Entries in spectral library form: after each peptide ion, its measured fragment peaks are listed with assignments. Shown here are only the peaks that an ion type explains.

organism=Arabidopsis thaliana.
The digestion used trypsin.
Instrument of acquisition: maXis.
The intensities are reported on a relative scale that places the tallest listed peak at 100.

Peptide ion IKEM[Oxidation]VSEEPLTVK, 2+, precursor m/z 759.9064
242.187	40	b2
246.181	30	y2
371.229	28	b3
518.263	34	b4
557.363	38	y5
617.334	23	b5
750.903	30	precursor-H2O++
902.482	100	y8
1001.549	22	y9
1213.627	24	y11-CH4SO
1214.628	35	y11-CH4SO iso1
1255.622	24	b11-H2O
How sure: 99%

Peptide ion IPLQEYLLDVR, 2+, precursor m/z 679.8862
274.186	100	y2
339.200	47	PLQ internal
371.194	19	LQE internal
468.248	28	PLQE internal
581.326	22	b5
615.383	27	y5
778.445	65	y6
907.487	85	y7
1035.547	56	y8
1148.626	73	y9
How sure: 99%

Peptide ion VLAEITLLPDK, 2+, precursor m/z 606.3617
213.160	15	b2
262.139	10	y2
284.195	12	b3
310.210	16	ITL-H2O internal
314.171	25	LAE internal
328.223	10	ITL internal
344.183	17	EIT internal
359.191	100	y3
415.216	17	AEIT internal
439.256	11	LLPD internal
472.276	30	y4
585.358	11	y5
686.409	20	y6
799.486	15	y7
928.538	9	y8
How sure: 99%